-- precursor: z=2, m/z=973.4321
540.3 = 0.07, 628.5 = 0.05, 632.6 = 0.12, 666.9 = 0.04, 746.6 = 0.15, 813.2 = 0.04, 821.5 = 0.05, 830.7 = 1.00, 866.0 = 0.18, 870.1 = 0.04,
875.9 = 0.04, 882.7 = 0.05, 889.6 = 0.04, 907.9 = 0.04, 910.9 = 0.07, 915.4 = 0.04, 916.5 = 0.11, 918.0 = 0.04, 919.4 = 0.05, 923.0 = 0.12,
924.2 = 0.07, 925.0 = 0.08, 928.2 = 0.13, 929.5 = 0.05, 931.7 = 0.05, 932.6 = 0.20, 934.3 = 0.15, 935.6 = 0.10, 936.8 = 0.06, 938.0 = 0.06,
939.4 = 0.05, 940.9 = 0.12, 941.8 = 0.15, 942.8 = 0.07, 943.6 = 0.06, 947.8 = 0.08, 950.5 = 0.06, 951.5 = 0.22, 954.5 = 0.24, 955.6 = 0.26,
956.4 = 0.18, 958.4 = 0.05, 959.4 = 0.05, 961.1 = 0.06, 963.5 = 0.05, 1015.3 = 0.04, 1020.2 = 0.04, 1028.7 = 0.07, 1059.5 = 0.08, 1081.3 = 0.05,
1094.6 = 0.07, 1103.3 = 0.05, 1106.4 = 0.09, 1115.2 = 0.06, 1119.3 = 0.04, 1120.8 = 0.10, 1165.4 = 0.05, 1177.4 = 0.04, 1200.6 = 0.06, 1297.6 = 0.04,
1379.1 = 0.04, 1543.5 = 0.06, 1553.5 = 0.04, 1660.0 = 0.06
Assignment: QSAPPDDDGM(+15.99)GINPTGTTR (90%)
Modified residues: oxidation on M10 | Formula: C77H124N24O33S | Monoisotopic mass: 1944.8483 Da | Precursor mass error: +0.7 ppm | Intensity explained: 30% | Observed mass: 1944.850 Da
Peak annotations: y(6) (632.6), y(7) (746.6), y(16)++ (830.7), y(17)++ (866.0), y(9) (916.5), y(11) (1120.8), b(12) (1200.6), b(13)-NH3 (1297.6), y(16) (1660.0)

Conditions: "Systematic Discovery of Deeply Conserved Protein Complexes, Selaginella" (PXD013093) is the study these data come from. Sample from Selaginella moellendorffii. enzyme=trypsin. The measurements were made on Orbitrap Fusion Lumos. Fragment m/z values are accurate only to about 0.5.